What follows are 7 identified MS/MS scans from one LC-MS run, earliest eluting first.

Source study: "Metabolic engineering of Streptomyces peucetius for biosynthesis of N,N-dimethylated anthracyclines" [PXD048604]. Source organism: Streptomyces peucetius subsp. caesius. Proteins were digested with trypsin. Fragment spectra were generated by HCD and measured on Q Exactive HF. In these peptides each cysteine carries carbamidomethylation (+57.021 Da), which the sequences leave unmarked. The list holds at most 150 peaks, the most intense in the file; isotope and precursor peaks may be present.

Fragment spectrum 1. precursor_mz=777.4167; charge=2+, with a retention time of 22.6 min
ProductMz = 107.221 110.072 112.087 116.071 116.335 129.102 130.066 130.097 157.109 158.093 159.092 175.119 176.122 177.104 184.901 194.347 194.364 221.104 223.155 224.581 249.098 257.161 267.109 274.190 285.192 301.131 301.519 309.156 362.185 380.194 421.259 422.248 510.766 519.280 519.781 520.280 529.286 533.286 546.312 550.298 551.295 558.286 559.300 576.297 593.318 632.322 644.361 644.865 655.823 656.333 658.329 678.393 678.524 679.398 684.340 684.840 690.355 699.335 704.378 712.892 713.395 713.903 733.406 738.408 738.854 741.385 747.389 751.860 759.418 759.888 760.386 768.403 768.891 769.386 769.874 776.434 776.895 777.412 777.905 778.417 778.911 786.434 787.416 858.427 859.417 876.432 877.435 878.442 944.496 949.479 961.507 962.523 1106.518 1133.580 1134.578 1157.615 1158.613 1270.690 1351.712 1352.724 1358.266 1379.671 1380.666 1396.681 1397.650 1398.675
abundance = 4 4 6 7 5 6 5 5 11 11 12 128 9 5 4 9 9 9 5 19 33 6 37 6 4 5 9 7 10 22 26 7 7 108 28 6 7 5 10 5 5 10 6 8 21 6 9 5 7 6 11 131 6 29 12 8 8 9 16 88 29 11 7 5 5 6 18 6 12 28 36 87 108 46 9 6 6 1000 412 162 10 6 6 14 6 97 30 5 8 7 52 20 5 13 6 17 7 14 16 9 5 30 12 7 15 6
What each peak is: imm(H) = 110.072 | imm(R-NH3) = 112.087 | y1-H2O = 157.109 | y1-NH3 = 158.093 | y1 = 175.119 | y1 M+1 = 176.122 | b2-H2O = 249.098 | y2-NH3 = 257.161 | b2 = 267.109 | y2 = 274.190 | b3-H2O = 362.185 | b3 = 380.194 | y3 = 421.259 | y4 = 550.298 | b10-H2O^2+ = 558.286 | y9^2+ = 559.300 | b5-NH3 = 576.297 | b5 = 593.318 | y11^2+ = 644.361 | y11^2+ M+1 = 644.865 | y5 = 678.393 | y5 M+1 = 679.398 | y12-NH3^2+ = 704.378 | y12^2+ = 712.892 | y12^2+ M+1 = 713.395 | y12^2+ M+2 = 713.903 | precursor-H2O^2+ = 768.403 | precursor-NH3^2+ = 768.891 | precursor-NH3^2+ M+1 = 769.386 | precursor^2+ = 777.412 | b8-H2O = 858.427 | b8-NH3 = 859.417 | b8 = 876.432 | b8 M+1 = 877.435 | b8 M+2 = 878.442 | y8-NH3 = 944.496 | y8 = 961.507 | b10 = 1133.580 | b10 M+1 = 1134.578 | y10-NH3 = 1157.615 | y10-NH3 M+1 = 1158.613 | y11-NH3 = 1270.690
Possible identities: {"EHLGRPADKEFVR": "high"}
Precursor mass error: +5.0 ppm

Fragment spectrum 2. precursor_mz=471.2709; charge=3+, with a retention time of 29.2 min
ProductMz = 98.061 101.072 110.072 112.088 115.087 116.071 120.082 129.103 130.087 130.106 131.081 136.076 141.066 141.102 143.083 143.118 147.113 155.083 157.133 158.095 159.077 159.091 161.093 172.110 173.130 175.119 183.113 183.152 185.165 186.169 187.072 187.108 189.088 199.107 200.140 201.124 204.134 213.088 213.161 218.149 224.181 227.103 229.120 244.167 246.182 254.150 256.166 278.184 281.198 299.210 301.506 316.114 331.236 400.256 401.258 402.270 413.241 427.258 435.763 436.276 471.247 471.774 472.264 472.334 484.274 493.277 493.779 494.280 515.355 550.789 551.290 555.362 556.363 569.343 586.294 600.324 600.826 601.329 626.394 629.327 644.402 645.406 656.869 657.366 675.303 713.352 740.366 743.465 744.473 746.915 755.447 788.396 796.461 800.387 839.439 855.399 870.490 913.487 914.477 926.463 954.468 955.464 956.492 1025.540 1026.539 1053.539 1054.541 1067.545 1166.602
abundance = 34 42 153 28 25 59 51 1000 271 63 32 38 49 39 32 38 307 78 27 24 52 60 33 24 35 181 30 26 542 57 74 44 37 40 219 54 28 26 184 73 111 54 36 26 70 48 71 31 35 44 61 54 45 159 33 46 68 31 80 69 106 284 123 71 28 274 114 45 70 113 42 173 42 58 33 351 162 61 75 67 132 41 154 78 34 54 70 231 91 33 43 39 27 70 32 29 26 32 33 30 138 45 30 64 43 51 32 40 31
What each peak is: imm(R-NH3) = 112.088 | y1-H2O = 129.103 | y1-NH3 = 130.087 | y1-H2O M+1 = 130.106 | y1 = 147.113 | a2 = 185.165 | a2 M+1 = 186.169 | b2 = 213.161 | y2 = 246.182 | internal PGV = 254.150 | y4 = 400.256 | y4 M+1 = 401.258 | b4 = 427.258 | y9^2+ = 435.763 | y10-H2O^2+ = 484.274 | y10^2+ = 493.277 | y10^2+ M+1 = 493.779 | y10^2+ M+2 = 494.280 | y11^2+ = 550.789 | y11^2+ M+1 = 551.290 | y12^2+ = 600.324 | y12^2+ M+1 = 600.826 | y12^2+ M+2 = 601.329 | y13^2+ = 656.869 | y13^2+ M+1 = 657.366
Possible identities: {"VLVDDRAGVSPGVK": "high"}
Precursor mass error: +5.5 ppm | Taxon: Streptomyces peucetius
Another precursor seems to contribute: AKVEIALAK, charge 2, m/z 471.80; its peaks: b2 = 200.140 | y2 = 218.149 | b3 = 299.210 | y3 = 331.236 | y4 = 402.270 | y5 = 515.355 | y6 = 644.402 | y7 = 743.465

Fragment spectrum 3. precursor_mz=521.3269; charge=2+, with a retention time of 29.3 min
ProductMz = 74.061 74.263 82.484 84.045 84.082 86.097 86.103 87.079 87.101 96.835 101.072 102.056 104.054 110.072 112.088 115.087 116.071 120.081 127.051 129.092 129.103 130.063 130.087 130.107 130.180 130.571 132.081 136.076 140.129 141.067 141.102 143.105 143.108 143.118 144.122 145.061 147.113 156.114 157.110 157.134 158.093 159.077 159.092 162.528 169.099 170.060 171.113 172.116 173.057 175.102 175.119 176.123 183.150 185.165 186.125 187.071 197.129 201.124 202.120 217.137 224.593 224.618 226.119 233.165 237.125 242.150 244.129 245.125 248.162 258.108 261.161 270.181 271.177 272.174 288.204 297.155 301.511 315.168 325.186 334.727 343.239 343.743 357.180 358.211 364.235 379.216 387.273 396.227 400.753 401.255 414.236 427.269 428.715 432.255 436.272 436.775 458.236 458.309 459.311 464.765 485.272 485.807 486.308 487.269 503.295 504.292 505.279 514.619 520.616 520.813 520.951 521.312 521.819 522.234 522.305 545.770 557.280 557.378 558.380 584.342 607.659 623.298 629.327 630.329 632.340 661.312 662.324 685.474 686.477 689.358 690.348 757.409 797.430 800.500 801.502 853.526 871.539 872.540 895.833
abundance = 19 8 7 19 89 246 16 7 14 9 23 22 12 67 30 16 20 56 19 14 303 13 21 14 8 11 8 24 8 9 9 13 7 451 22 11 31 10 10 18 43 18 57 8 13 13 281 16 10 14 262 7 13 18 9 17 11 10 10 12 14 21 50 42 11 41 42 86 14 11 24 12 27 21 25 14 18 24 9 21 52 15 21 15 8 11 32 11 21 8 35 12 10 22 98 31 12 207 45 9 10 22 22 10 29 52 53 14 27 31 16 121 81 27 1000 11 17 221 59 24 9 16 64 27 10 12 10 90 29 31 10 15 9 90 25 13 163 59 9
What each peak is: imm(K-NH3) = 84.082 | imm(L/I) = 86.097 | imm(L/I) M+1 = 87.101 | imm(R-NH3) = 112.088 | a2 = 143.118 | a2 M+1 = 144.122 | y1-H2O = 157.110 | y1-NH3 = 158.093 | internal AD-CO = 159.077 | b2 = 171.113 | b2 M+1 = 172.116 | y1 = 175.119 | y1 M+1 = 176.123 | internal AD = 187.071 | b3 = 242.150 | internal DK = 244.129 | internal VAV = 270.181 | y2-NH3 = 271.177 | y2 = 288.204 | internal ADK = 315.168 | y6-NH3^2+ = 334.727 | y6^2+ = 343.239 | y6^2+ M+1 = 343.743 | b4 = 357.180 | y3 = 387.273 | y7^2+ = 400.753 | y7^2+ M+1 = 401.255 | internal VADK = 414.236 | y8-H2O^2+ = 427.269 | y8^2+ = 436.272 | y8^2+ M+1 = 436.775 | y4 = 458.309 | y4 M+1 = 459.311 | b5 = 485.272 | y9^2+ = 485.807 | y9^2+ M+1 = 486.308 | y5 = 557.378 | y5 M+1 = 558.380 | b6 = 584.342 | y6 = 685.474 | y6 M+1 = 686.477 | y7 = 800.500 | y7 M+1 = 801.502 | y8-H2O = 853.526 | y8 = 871.539 | y8 M+1 = 872.540
Possible identities: {"AVADKVAVLR": "high"}
Precursor mass error: +4.8 ppm | Taxon: Streptomyces peucetius

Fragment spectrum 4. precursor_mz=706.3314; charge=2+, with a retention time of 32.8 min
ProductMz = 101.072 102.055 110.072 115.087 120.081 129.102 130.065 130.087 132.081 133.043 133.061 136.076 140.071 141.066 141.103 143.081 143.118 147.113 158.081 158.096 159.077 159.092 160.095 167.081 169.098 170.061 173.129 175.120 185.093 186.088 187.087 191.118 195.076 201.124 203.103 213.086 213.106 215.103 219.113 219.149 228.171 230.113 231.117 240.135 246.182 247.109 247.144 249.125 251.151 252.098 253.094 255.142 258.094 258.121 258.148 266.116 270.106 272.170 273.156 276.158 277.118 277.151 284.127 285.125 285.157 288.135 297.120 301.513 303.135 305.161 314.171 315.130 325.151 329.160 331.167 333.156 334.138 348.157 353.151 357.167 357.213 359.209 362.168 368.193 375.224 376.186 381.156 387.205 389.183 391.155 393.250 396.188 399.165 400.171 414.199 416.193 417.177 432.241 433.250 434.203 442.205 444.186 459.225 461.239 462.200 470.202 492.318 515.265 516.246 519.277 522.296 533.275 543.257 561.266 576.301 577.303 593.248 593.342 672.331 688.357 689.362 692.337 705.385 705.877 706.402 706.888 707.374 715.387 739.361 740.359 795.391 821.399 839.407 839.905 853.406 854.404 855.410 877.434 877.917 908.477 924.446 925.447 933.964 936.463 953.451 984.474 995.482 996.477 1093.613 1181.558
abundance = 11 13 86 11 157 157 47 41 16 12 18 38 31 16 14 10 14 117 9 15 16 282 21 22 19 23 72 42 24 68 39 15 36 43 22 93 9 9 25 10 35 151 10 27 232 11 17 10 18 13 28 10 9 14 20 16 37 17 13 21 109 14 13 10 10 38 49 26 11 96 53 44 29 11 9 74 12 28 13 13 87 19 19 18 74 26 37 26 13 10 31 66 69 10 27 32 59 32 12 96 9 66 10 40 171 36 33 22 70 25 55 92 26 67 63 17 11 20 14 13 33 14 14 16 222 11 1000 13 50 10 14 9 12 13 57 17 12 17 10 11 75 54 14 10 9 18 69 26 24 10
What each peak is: a1 = 102.055 | y1-H2O = 129.102 | y1-NH3 = 130.087 | imm(Y) = 136.076 | y1 = 147.113 | imm(W) = 159.092 | imm(W) M+1 = 160.095 | a2 = 203.103 | b2-H2O = 213.086 | y2-H2O = 258.148 | y2 = 276.158 | internal WAA = 329.160 | y3-H2O = 357.213 | y3 = 375.224 | a3 = 389.183 | b3-H2O = 399.165 | b3-H2O M+1 = 400.171 | b3 = 417.177 | y4 = 432.241 | b4-H2O = 470.202 | y5 = 519.277 | y6 = 576.301 | y6 M+1 = 577.303 | y7 = 739.361 | y7 M+1 = 740.359 | y8 = 853.406 | y8 M+1 = 854.404 | y8 M+2 = 855.410 | y9 = 924.446 | y9 M+1 = 925.447 | y10 = 995.482 | y10 M+1 = 996.477 | y11 = 1181.558
Possible identities: {"ETWAANYGSGVEK": "high"}
Precursor mass error: +4.7 ppm | Taxon: Streptomyces peucetius

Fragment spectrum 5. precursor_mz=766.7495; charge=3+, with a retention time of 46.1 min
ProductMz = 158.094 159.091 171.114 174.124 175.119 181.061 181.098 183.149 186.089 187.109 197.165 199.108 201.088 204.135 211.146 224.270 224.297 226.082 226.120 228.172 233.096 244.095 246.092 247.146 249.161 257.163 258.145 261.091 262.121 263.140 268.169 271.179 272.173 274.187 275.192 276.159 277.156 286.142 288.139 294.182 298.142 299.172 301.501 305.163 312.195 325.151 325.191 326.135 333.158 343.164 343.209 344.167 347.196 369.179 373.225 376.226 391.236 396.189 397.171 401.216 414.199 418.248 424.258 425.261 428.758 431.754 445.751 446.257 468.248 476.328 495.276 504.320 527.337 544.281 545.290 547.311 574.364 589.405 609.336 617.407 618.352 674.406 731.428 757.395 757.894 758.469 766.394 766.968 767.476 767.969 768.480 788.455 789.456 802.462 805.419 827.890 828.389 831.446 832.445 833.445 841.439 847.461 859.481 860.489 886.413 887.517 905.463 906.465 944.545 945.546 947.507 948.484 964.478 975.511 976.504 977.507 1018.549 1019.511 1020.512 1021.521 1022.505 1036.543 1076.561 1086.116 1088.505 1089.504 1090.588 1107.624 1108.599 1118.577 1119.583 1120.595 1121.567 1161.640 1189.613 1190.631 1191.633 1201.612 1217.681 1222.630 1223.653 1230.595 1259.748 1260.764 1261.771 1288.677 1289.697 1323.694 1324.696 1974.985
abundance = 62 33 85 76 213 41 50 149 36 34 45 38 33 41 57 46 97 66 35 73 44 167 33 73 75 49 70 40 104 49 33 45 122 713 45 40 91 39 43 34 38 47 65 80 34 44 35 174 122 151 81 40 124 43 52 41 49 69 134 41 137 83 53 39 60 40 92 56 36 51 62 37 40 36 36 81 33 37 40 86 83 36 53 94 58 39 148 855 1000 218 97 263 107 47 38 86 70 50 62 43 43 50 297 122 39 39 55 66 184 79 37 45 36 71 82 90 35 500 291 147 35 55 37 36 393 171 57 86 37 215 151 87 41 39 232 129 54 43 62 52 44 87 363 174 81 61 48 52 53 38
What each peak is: b2-NH3 = 211.146 | b2 = 228.172 | y2-H2O = 258.145 | y2 = 276.159 | y3 = 347.196 | b3-H2O = 373.225 | b3 = 391.236 | a4 = 476.328 | b4 = 504.320 | y5 = 547.311 | b5 = 617.407 | y6 = 618.352 | y7 = 731.428 | y8 = 788.455 | y8 M+1 = 789.456 | b15-NH3^2+ = 832.445 | y16^2+ = 841.439 | b7 = 847.461 | y9 = 887.517 | y10 = 944.545 | y10 M+1 = 945.546 | b18^2+ = 976.504 | b20^2+ = 1076.561 | y11-NH3 = 1090.588 | y11 = 1107.624 | y12 = 1222.630 | y13 = 1323.694 | y13 M+1 = 1324.696
Possible identities: {"KVYLIDDKTDYGVGLATVAEK": "high"}
Precursor mass error: +4.9 ppm

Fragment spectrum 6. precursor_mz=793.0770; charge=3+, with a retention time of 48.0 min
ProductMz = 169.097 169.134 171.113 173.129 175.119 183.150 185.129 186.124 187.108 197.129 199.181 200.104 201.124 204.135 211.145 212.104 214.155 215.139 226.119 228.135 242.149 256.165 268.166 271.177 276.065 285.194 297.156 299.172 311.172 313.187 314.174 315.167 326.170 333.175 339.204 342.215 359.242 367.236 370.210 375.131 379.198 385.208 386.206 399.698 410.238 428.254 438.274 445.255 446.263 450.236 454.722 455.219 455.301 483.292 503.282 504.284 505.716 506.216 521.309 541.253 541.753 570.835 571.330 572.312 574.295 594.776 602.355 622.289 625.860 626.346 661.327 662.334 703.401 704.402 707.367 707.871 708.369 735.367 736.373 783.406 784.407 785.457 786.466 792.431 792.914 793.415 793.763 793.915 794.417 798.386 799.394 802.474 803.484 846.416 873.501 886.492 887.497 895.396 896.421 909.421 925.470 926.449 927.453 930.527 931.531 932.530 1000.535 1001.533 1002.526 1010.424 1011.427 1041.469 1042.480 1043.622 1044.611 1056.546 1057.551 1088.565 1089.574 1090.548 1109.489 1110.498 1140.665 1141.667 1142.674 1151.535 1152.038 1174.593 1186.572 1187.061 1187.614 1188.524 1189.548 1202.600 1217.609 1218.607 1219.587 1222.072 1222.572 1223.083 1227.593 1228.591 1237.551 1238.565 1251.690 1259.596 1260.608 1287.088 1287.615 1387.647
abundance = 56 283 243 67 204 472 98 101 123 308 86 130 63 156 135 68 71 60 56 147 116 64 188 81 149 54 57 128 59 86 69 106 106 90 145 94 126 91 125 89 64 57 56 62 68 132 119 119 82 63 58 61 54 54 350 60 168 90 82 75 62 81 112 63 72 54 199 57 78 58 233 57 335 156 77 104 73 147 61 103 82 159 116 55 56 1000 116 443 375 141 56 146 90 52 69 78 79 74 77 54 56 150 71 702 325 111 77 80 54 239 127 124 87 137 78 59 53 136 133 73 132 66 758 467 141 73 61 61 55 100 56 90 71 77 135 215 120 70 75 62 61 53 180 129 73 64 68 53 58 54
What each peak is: b2 = 171.113 | y2-H2O = 186.124 | y2-NH3 = 187.108 | y2 = 204.135 | internal GAV = 228.135 | internal IGA = 242.149 | internal PIG = 268.166 | y3-H2O = 315.167 | y3 = 333.175 | internal QPI = 339.204 | internal CDV = 375.131 | b4-H2O = 410.238 | b4 = 428.254 | internal VQPI = 438.274 | y5 = 503.282 | y5 M+1 = 504.284 | b9^2+ = 505.716 | b9^2+ M+1 = 506.216 | y12^2+ = 570.835 | b6 = 572.312 | y6 = 602.355 | y13-H2O^2+ = 625.860 | y13-NH3^2+ = 626.346 | y7 = 703.401 | y7 M+1 = 704.402 | b7 = 735.367 | y21^3+ = 736.373 | y8 = 802.474 | y8 M+1 = 803.484 | y9 = 873.501 | b8 = 895.396 | y10 = 930.527 | y10 M+1 = 931.531 | y10 M+2 = 932.530 | b9 = 1010.424 | b9 M+1 = 1011.427 | y11 = 1043.622 | b10 = 1109.489 | b10 M+1 = 1110.498 | y12 = 1140.665 | y12 M+1 = 1141.667 | y12 M+2 = 1142.674 | b11 = 1237.551 | b11 M+1 = 1238.565 | y13-NH3 = 1251.690
Possible identities: {"LGKESGYCDVQPIGAVTVGLEGK": "high"}
Precursor mass error: +4.1 ppm | Taxon: Streptomyces peucetius

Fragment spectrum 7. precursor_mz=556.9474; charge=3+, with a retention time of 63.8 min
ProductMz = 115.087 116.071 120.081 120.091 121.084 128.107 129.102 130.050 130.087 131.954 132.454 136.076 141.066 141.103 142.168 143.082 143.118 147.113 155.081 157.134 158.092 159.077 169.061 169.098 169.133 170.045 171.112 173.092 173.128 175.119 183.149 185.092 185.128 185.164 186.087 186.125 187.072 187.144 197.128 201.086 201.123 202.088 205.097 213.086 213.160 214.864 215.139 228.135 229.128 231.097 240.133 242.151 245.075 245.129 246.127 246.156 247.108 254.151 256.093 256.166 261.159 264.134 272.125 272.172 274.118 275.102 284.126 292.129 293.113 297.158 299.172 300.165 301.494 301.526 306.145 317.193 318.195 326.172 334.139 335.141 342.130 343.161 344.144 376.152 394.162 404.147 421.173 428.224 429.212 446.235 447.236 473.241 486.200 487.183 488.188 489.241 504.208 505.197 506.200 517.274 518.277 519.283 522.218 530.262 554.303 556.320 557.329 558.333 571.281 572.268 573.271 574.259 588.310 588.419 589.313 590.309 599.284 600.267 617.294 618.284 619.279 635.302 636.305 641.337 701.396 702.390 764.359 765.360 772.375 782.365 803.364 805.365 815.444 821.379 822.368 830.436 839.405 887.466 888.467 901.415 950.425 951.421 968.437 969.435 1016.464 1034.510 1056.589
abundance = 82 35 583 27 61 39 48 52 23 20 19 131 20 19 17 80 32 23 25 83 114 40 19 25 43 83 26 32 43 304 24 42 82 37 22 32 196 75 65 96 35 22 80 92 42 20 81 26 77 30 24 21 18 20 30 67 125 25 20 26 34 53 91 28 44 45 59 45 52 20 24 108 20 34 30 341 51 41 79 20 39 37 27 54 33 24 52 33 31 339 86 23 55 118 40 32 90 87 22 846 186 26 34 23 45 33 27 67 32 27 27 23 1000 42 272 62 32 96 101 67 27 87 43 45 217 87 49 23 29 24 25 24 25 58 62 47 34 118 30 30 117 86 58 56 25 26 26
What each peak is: internal AA-CO = 115.087 | imm(F) = 120.081 | imm(F) M+1 = 121.084 | imm(Y) = 136.076 | internal AA = 143.082 | internal LA-CO = 157.134 | y1-NH3 = 158.092 | internal GE-CO = 159.077 | internal GE-H2O = 169.061 | internal AE-CO = 173.092 | y1 = 175.119 | internal LA = 185.128 | internal GE = 187.072 | internal TL-CO = 187.144 | internal TL-H2O = 197.128 | internal AE = 201.086 | internal AE M+1 = 202.088 | internal FG = 205.097 | internal ET-H2O = 213.086 | internal TL = 215.139 | y2-NH3 = 229.128 | internal ET = 231.097 | y2 = 246.156 | internal LAA = 256.166 | internal LF = 261.159 | a2 = 264.134 | internal AAE = 272.125 | b2-H2O = 274.118 | b2-NH3 = 275.102 | b2 = 292.129 | internal YE = 293.113 | y3-NH3 = 300.165 | y3 = 317.193 | y3 M+1 = 318.195 | internal FGE = 334.139 | internal FGE M+1 = 335.141 | internal AAEA = 343.161 | internal YET-H2O = 376.152 | internal YET = 394.162 | b3-NH3 = 404.147 | b3 = 421.173 | y4-H2O = 428.224 | y4-NH3 = 429.212 | y4 = 446.235 | y4 M+1 = 447.236 | b4-H2O = 504.208 | b4-NH3 = 505.197 | b4-NH3 M+1 = 506.200 | y5 = 517.274 | y5 M+1 = 518.277 | y5 M+2 = 519.283 | b4 = 522.218 | y6-NH3 = 571.281 | y6 = 588.310 | y6 M+1 = 589.313 | b5-H2O = 617.294 | b5-NH3 = 618.284 | b5 = 635.302 | b5 M+1 = 636.305 | y7 = 701.396 | b6-H2O = 764.359 | b6-H2O M+1 = 765.360 | b6 = 782.365 | b7-H2O = 821.379 | b7-NH3 = 822.368 | y8 = 830.436 | b7 = 839.405 | y9 = 887.466 | y9 M+1 = 888.467 | b8-H2O = 950.425 | b8-H2O M+1 = 951.421 | b8 = 968.437 | b8 M+1 = 969.435
Possible identities: {"QYETLFGELAAEAAR": "high"}
Precursor mass error: +2.9 ppm